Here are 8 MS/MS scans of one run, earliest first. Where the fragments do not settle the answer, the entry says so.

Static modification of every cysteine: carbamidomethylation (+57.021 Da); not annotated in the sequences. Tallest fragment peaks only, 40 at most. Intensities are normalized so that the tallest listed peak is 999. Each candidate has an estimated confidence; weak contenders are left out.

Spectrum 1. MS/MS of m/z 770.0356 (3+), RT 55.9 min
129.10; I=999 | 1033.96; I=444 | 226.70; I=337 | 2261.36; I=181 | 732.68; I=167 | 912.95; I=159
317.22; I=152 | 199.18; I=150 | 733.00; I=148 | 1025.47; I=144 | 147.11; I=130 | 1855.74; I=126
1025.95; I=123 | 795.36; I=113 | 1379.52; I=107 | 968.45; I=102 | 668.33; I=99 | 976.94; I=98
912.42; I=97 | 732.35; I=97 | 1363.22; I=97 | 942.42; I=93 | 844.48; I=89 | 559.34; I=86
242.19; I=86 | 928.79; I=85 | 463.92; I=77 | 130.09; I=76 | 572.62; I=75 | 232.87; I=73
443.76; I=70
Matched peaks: y1 at 147.11; y3 at 317.22; y5 at 559.34; y8 at 844.48; y12++ at 668.33; y17++ at 912.42; y18++ at 976.94; y19++ at 1033.96; b2 at 242.19; y1-H2O at 129.10; y1-NH3 at 130.09
Possible peptides: {"IKNENTEGSPQEDGVELEGLK, carrying a sodium ion in place of a proton (+21.982 Da) at an undetermined site": 0.40}

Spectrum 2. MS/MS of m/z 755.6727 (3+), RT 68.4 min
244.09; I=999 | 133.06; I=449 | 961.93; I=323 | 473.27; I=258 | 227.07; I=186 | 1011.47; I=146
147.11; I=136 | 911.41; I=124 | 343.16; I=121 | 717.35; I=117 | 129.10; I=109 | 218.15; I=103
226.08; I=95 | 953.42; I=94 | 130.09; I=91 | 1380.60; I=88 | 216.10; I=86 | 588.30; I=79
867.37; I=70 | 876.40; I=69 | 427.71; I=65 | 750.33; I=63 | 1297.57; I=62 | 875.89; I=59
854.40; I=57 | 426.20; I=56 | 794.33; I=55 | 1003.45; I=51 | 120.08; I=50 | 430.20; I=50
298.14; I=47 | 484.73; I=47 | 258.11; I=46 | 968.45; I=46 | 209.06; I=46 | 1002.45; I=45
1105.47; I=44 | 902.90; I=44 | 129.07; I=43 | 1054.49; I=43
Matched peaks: y1 at 147.11; y2 at 218.15; y5 at 473.27; y6 at 588.30; y7 at 717.35; y8 at 854.40; y8++ at 427.71; y9 at 968.45; y9++ at 484.73; y10 at 1105.47; y12 at 1380.60; y15++ at 875.89; y16++ at 911.41; y17++ at 961.93; y18++ at 1011.47; b2 at 244.09; b3 at 343.16; b11 at 1297.57; y1-H2O at 129.10; y1-NH3 at 130.09; y15-NH3++ at 867.37; y16-NH3++ at 902.90; y17-NH3++ at 953.42; b2-H2O at 226.08; b2-NH3 at 227.07; b4-H2O at 426.20; a2 at 216.10; int(QE) at 258.11; int(TAQE) at 430.20; immonium F at 120.08; y15++ iso1 at 876.40
Possible peptides: {"DQVTAQEIFQDNHEDGPTAK + a sodium ion in place of a proton (+21.982 Da) (site open)": 0.90}

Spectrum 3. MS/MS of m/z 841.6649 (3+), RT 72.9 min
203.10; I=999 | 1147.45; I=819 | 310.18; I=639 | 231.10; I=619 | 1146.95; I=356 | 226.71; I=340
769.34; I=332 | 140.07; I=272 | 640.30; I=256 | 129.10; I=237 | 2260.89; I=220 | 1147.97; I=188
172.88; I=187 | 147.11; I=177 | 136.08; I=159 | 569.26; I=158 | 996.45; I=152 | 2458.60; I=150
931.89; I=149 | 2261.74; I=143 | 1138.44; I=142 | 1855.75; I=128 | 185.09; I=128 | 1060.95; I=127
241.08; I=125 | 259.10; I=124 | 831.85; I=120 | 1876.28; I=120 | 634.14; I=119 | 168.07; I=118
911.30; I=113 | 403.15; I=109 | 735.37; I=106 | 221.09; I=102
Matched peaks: y1 at 147.11; y2 at 310.18; y5 at 569.26; y6 at 640.30; y7 at 769.34; y14++ at 831.85; y16++ at 931.89; y20++ at 1146.95; b2 at 231.10; b4 at 403.15; y1-H2O at 129.10; y20-NH3++ at 1138.44; a2 at 203.10; int(EE-H2O) at 241.08; int(EE) at 259.10; immonium Y at 136.08; y20++ iso1 at 1147.45
Possible peptides: {"TEGDEEAEEEQEENLEASGDYK with a sodium ion in place of a proton (+21.982 Da); the site is not settled": 0.40}

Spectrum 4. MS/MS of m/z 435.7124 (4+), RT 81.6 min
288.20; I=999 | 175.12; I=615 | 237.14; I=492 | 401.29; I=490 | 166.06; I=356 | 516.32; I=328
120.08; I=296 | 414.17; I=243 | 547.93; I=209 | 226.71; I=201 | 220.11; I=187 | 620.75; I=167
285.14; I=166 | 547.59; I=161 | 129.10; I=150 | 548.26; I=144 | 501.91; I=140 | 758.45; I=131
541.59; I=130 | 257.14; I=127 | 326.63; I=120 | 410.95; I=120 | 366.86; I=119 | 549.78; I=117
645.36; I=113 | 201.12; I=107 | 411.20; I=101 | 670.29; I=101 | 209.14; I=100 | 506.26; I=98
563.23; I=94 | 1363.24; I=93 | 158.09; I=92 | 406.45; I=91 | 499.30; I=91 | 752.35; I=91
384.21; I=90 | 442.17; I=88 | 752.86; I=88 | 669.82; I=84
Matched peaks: nothing assigned
Possible peptides: not identified

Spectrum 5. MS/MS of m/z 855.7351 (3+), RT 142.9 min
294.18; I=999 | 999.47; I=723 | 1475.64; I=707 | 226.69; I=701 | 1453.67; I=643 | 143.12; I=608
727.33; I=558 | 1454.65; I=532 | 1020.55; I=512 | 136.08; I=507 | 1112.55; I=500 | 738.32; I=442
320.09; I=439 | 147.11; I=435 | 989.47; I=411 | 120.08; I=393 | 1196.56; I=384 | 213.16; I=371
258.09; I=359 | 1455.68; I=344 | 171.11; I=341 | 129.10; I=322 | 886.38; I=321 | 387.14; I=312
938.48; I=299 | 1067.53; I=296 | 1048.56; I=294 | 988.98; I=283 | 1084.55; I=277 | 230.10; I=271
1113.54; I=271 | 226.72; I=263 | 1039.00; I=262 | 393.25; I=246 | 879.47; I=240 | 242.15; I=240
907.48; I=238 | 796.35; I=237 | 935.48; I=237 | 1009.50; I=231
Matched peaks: y1 at 147.11; y2 at 294.18; y3 at 393.25; y8 at 938.48; y9 at 1067.53; y10 at 1196.56; y12 at 1453.67; y12++ at 727.33; b2 at 171.11; b9 at 886.38; b10 at 999.47; b11 at 1112.55; y1-H2O at 129.10; a2 at 143.12; a11 at 1084.55; int(LV) at 213.16; int(PC-CO) at 230.10; int(QL) at 242.15; int(PC) at 258.09; int(PCE) at 387.14; immonium F at 120.08
Possible peptides: {"VADGM(ox)VFGALLPCEECSGQLVFK with a sodium ion in place of a proton (+21.982 Da); the site is not settled": 0.40}

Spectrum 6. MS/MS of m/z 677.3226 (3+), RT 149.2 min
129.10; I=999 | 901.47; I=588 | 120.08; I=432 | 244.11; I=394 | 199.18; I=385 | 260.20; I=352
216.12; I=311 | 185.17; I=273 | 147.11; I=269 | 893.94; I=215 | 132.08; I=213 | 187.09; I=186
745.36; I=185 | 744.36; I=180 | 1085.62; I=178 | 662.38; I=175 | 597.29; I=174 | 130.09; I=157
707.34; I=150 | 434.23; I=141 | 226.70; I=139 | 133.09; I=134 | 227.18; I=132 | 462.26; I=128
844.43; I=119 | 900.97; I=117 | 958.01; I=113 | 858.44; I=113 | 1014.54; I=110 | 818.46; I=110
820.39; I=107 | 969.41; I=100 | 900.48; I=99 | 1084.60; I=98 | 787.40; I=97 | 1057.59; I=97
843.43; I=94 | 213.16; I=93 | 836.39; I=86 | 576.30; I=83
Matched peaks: y1 at 147.11; y2 at 260.20; y4 at 462.26; y6 at 662.38; y8 at 818.46; y16++ at 820.39; y17++ at 893.94; b2 at 244.11; y1-H2O at 129.10; y1-NH3 at 130.09; a2 at 216.12; immonium F at 120.08
Possible peptides: {"GWFDAEGQALDGVSISDLK with a sodium ion in place of a proton (+21.982 Da) (unlocalised)": 0.40}

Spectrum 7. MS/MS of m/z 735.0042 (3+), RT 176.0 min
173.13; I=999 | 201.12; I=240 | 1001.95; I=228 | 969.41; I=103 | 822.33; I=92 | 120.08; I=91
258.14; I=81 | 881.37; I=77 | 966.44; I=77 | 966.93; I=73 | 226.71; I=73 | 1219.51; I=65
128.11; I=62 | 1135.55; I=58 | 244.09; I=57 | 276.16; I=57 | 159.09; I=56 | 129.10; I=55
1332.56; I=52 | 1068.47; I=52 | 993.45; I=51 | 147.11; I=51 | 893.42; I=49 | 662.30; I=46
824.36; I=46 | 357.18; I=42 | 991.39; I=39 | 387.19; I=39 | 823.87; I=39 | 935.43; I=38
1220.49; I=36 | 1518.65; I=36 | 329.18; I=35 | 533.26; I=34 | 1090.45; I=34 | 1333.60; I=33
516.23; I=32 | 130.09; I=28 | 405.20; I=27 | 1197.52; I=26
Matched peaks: y1 at 147.11; y2 at 276.16; y3 at 405.20; y4 at 533.26; y5 at 662.30; y6 at 822.33; y7 at 969.41; y8 at 1068.47; y9 at 1219.51; y10 at 1332.56; y11 at 1518.65; y12++ at 823.87; y13++ at 881.37; y15++ at 966.44; y16++ at 1001.95; b2 at 201.12; b4 at 329.18; b10 at 1135.55; y1-H2O at 129.10; y1-NH3 at 130.09; y2-H2O at 258.14; y3-H2O at 387.19; y4-NH3 at 516.23; y16-NH3++ at 993.45; a2 at 173.13; int(DQ) at 244.09; int(IDQ) at 357.18; immonium F at 120.08; immonium W at 159.09
Possible peptides: {"SIAGIDQWLEVFCEQEEK with a sodium ion in place of a proton (+21.982 Da) (unlocalised)": 0.90}

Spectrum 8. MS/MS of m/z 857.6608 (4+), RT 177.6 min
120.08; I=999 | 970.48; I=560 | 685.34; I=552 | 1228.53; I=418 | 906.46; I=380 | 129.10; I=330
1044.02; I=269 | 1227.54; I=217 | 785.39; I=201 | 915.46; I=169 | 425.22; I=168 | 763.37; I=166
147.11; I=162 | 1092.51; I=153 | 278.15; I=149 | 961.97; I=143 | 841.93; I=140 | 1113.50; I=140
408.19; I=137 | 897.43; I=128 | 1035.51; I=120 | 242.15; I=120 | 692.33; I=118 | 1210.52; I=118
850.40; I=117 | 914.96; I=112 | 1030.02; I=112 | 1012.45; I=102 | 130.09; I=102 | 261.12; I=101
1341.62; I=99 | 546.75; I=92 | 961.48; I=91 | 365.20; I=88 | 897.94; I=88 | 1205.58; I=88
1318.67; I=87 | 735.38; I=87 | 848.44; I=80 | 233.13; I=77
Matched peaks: y1 at 147.11; y2 at 278.15; y3 at 425.22; y5 at 685.34; y8 at 1012.45; y9 at 1113.50; y10 at 1228.53; y11 at 1341.62; b6 at 692.33; b7 at 763.37; b8 at 850.40; b10 at 1092.51; b10++ at 546.75; b11 at 1205.58; b12 at 1318.67; b14++ at 785.39; b15++ at 841.93; b16++ at 906.46; b17++ at 970.48; b18++ at 1044.02; y1-H2O at 129.10; y1-NH3 at 130.09; y2-NH3 at 261.12; y3-NH3 at 408.19; y7-H2O at 897.43; y10-H2O at 1210.52; b16-NH3++ at 897.94; b17-H2O++ at 961.48; b17-NH3++ at 961.97; b18-NH3++ at 1035.51; int(QL) at 242.15; int(INH) at 365.20; immonium F at 120.08
Possible peptides: {"KASFEEASNQLINHIEQFLDTN(-nh3)ETPYFMK": 0.75}

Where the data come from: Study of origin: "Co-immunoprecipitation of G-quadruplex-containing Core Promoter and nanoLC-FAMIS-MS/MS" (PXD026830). This one is from Homo sapiens. The study asks how G-quadruplex structures in core promoter DNA influence transcription by identifying nuclear proteins that bind a biotin-labeled G4-forming core promoter DNA. Pull-downs with HEK293T nuclear extract were done with or without the G4-stabilizing ligand TMPyP4 (20 µM). Experimental condition: strain: HEK293T; material: nuclear extract; extract: pull-down with biotinylated G4-containing core promoter DNA; treatment: vehicle (DMSO). The digest was prepared with trypsin. Spectra from Orbitrap Exploris 480, fragmentation method HCD.